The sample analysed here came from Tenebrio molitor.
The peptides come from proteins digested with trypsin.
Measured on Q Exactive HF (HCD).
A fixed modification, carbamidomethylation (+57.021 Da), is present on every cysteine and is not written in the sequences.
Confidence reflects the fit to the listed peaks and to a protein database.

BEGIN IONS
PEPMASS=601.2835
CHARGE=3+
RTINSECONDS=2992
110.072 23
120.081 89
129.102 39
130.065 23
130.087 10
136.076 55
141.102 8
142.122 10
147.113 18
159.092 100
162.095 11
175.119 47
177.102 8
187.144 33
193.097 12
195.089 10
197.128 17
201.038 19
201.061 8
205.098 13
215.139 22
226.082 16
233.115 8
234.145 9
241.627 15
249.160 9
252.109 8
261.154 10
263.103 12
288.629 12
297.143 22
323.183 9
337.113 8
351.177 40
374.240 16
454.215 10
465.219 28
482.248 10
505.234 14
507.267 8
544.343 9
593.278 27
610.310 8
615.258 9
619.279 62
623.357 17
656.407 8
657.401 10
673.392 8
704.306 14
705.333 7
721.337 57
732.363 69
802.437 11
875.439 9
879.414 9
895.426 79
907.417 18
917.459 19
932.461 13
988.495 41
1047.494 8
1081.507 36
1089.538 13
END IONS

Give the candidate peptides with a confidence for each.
{"HGGVNQQWYINNTDR": "near certain"}

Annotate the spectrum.
110.072	imm H
136.076	imm Y
159.092	imm W
175.119	y1
195.089	b2
233.115	b5++
252.109	b3
288.629	b6-NH3++
297.143	b6++
323.183	a4
351.177	b4
454.215	b8++
465.219	b5
505.234	y4
593.278	b6
619.279	y5
704.306	b7-NH3
721.337	b7
732.363	y6
895.426	y7
907.417	b8
1081.507	y8